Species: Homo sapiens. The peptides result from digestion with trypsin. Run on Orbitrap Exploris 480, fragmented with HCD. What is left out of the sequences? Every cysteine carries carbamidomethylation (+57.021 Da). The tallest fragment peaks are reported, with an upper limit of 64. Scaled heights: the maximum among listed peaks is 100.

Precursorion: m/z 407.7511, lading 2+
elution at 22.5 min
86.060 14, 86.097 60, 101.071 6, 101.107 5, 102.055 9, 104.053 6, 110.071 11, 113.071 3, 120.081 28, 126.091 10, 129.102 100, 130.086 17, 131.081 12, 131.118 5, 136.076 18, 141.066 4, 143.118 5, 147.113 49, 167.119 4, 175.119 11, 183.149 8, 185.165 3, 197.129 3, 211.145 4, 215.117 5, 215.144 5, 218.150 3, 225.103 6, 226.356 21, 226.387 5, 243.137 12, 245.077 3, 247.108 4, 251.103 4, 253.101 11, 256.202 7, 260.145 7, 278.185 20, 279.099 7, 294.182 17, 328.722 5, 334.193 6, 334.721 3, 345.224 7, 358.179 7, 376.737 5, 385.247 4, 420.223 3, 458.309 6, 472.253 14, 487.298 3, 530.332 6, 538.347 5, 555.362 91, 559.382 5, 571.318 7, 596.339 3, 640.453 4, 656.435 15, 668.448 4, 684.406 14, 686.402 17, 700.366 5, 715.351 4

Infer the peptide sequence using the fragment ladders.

For the precursor at m/z 407.7511 in charge state 2+, the neutral mass is 813.488 Da.

From a start of water plus a proton (19.018), the y ions read from the C-terminal end:
y1 175.119: +156.101 = R
y3 345.224: +170.105 = a gap that could be A + V, or G + L/I
y4 458.309: +113.085 = L/I
y5 555.362: +97.053 = P
y6 686.402: +131.040 = M
End of the y ladder to MH+: 128.09 = K

These singly charged ions give only part of the sequence: KMPL<170.105>R. Leu and Ile weigh the same, so both are written L.

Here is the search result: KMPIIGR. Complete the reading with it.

170.105 Da is IG, whose residues add up to 170.106.
Peptide mass: 813.489 Da (calculated).

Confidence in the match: firm
Fragment assignments:
* 86.10 = Imm-L/I
* 101.11 = a1
* 104.05 = Imm-M
* 175.12 = y1
* 215.12 = y2-17
* 260.15 = b2
* 278.19 = y5(2+)
* 345.22 = y3
* 458.31 = y4
* 555.36 = y5
* 686.40 = y6